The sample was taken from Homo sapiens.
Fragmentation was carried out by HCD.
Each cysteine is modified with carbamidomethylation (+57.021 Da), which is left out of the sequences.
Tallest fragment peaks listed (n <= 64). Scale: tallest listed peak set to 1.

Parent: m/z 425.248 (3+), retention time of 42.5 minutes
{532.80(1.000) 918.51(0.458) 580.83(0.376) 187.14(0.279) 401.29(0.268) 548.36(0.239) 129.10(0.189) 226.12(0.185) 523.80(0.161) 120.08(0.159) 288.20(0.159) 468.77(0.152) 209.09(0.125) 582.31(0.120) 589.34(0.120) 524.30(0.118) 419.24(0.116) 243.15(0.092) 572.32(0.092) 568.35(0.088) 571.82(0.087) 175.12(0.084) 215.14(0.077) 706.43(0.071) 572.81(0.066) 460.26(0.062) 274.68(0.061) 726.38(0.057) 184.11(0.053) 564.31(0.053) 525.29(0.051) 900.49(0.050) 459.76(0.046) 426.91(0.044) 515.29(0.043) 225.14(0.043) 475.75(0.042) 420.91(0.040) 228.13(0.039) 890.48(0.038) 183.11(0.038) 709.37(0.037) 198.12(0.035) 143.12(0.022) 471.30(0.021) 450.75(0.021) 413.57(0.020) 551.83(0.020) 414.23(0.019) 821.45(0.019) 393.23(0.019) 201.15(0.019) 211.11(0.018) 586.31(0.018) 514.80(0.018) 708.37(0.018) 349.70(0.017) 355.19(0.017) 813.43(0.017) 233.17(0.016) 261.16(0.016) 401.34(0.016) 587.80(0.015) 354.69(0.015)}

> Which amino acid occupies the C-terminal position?
R (arginine).

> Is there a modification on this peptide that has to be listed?
No modifications to list.

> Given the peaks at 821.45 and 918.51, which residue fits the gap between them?
For a gap of 97.06, the match is proline (P), with residue mass 97.05.

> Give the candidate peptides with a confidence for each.
- INKPDGTFLLR, probability 0.99

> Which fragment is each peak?
120.08,imm(F)
175.12,y1
201.15,y3++
211.11,b2-NH3
228.13,b2
233.17,internal FL-CO
243.15,internal NK
261.16,internal FL
274.68,y4++
288.20,y2
354.69,b7-H2O++
401.29,y3
419.24,p-H2O+++
450.75,y8-H2O++
459.76,y8++
514.80,y9-H2O++
515.29,y9-NH3++
523.80,y9++
548.36,y4
571.82,y10-H2O++
572.32,y10-H2O++ isotope
580.83,y10++
706.43,y6
708.37,b7-H2O
726.38,b7
821.45,y7
900.49,y8-H2O
918.51,y8

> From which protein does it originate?
Signal transducer and activator of transcription 5A (STAT5A, P42229), residues 608 to 618; number of other genes with the same peptide: 1.

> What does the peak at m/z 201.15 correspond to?
The signal at m/z 201.15 is annotated y3++: the last 3 residues (LLR), charge 2+.

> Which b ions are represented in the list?
b2 and b7.

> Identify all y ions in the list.
y1, y2, y3, y4, y6, y7, y8, y9 and y10.